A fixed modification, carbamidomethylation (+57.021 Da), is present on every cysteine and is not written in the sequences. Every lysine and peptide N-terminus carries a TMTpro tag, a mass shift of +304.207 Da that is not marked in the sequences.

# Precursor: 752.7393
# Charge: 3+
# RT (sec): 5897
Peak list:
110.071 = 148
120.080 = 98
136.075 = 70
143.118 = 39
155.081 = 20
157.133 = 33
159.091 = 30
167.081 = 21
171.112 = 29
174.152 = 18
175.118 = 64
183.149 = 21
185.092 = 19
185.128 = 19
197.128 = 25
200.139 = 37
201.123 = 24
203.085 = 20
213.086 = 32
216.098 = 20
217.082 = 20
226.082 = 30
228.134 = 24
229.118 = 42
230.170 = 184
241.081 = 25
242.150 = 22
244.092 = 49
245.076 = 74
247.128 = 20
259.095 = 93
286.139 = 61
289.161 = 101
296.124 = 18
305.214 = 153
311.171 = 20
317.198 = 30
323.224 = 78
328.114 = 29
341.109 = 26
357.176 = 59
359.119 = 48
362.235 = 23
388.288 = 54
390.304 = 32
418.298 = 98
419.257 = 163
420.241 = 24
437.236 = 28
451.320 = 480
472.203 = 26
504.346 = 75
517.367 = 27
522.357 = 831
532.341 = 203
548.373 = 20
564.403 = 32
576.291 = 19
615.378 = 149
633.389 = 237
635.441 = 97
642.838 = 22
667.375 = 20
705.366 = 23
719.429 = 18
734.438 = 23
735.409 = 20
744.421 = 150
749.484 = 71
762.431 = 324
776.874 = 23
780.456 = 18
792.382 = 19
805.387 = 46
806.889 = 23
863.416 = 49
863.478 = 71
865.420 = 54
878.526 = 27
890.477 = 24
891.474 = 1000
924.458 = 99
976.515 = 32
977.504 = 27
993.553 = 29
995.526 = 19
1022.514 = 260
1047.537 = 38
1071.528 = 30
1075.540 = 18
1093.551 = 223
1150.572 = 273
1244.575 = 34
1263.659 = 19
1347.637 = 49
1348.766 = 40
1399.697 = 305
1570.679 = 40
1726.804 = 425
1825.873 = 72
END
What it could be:
1. NLTEEMAGLDENIAK (confident, 99%)
Mods: only the fixed ones
Calculated monoisotopic mass: 2255.1964 Da
Mass error: -0.2 ppm
Share of listed intensity explained: 64%
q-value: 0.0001
Precursor neutral mass: 2255.196 Da
Interpreted peaks: 143.118 = internal GL-CO, 157.133 = internal IA-CO, 171.112 = internal GL, 185.128 = internal IA, 200.139 = internal NI-CO, 201.123 = internal LD-CO, 203.085 = internal MA, 216.098 = internal EN-CO, 217.082 = internal DE-CO, 226.082 = internal EN-H2O, 228.134 = internal NI, 229.118 = internal LD, 242.150 = internal AGL, 244.092 = internal EN, 245.076 = internal DE, 286.139 = internal GLD, 305.214 = intact tag, 341.109 = internal DEN-H2O, 357.176 = internal ENI, 359.119 = internal DEN, 419.257 = b(1), 451.320 = y(1), 472.203 = internal LDEN, 504.346 = a(2), 522.357 = y(2), 532.341 = b(2), 615.378 = b(3)-H2O, 633.389 = b(3), 635.441 = y(3), 734.438 = a(4), 744.421 = b(4)-H2O, 749.484 = y(4), 762.431 = b(4), 863.478 = a(5), 878.526 = y(5), 891.474 = b(5), 993.553 = y(6), 1022.514 = b(6), 1075.540 = b(7)-H2O, 1093.551 = b(7), 1150.572 = b(8), 1263.659 = b(9)

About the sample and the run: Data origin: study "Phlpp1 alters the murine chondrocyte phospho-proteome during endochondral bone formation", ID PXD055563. The biological source of the sample is Mus musculus. Sample conditions: material: chondrocytes; extract: total protein (unenriched); fraction: 07. Protease for the digest: trypsin. Spectrometer: Orbitrap Fusion Lumos.